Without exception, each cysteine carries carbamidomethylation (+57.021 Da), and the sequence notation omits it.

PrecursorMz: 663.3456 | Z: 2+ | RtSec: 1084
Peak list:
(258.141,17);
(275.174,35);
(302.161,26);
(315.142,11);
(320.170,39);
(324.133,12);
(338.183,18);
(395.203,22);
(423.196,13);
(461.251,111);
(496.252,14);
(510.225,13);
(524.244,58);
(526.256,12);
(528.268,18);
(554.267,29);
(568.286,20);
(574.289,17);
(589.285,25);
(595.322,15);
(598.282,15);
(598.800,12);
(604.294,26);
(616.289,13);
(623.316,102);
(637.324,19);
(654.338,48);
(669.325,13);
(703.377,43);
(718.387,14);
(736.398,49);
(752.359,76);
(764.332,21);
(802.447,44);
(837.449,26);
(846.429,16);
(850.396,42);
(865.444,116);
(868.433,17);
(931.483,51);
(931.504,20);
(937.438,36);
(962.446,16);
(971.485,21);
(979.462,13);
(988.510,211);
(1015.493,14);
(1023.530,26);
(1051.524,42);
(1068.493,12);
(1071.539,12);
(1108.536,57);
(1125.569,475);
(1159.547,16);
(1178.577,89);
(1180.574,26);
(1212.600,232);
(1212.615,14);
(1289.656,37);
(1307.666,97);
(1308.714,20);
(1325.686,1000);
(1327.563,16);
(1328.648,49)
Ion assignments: 275.174 y2 +QK, 461.251 y3 +W, 703.377 y5 +LE, 802.447 y6 +V, 931.483 y7 +E, 988.510 y8 +G, 1125.569 y9 +H, 1212.600 y10 +S, 338.183 b3 +ISH, 395.203 b4 +G, 524.244 b5 +E, 623.316 b6 +V, 736.398 b7 +L, 865.444 b8 +E, 1051.524 b9 +W, 258.141 y2-17, 971.485 y8-17, 1108.536 y9-17, 320.170 b3-18, 718.387 b7-18, 496.252 a5, 595.322 a6, 837.449 a8, 1023.530 a9, 654.338 prec-18^2+, 1325.686 prec, 315.142 internal WQ, 423.196 internal HGEV
Assignment: ISHGEVLEWQK
Assignment confidence: 0.99
Mods: none
Chemical formula: C60H92N16O18
Monoisotopic mass: 1324.6776 Da
Share of listed intensity explained: 76%
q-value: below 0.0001
From protein: Serrate RNA effector molecule homolog (Srrt, Q99MR6)
Protein's organism: Mus musculus
Neutral mass: 1324.677 Da

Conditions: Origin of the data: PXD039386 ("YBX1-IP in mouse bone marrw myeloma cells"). The sample was taken from Mus musculus. Experimental condition: material: bone marrow myeloma cells; treatment: immunoprecipitation with anti-YBX1 antibody; extract: YBX1 immunoprecipitate, in-gel trypsin digest. The digesting enzyme was trypsin. Fragment spectra were generated by CID and measured on Q Exactive HF.